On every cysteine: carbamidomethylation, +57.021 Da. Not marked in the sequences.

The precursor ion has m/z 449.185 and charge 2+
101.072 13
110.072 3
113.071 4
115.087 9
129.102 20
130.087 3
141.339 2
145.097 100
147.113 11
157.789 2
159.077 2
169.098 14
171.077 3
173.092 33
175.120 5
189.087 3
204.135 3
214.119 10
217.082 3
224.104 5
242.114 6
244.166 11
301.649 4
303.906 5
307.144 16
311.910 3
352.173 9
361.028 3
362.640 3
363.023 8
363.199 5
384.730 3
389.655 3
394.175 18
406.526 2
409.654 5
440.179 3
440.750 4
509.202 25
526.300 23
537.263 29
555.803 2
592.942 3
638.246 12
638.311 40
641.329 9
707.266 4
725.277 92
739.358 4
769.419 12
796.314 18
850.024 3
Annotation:
| m/z | ion |
|---|---|
| 147.113 | y1 |
| 307.144 | y2 |
| 394.175 | y3 |
| 509.202 | y4 |
| 638.246 | y5 |
| 725.277 | y6 |
| 796.314 | y7 |
| 173.092 | b2 |
| 129.102 | y1-H2O |
| 130.087 | y1-NH3 |
| 707.266 | y6-H2O |
| 389.655 | y7-H2O²⁺ |
| 242.114 | b3-H2O |
| 145.097 | a2 |
| 440.179 | prec-H2O²⁺ |
| 159.077 | internal AS |
| 189.087 | internal SE-CO |
| 217.082 | internal SE |
Candidate sequences:
1. TASEDSCK, almost certain
Modifications: only the fixed ones
Molecular formula: C33H56N10O17S
Share of listed intensity explained: 59%
Taxon: Homo sapiens

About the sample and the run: The biological material was derived from Homo sapiens. Sample details: material: stimulated saliva; extract: LysC and trypsin digest; method: nano-LC C18 reversed phase, Q Exactive HF, top12 DDA HCD. Digestion protease: trypsin. The fragmentation method was HCD.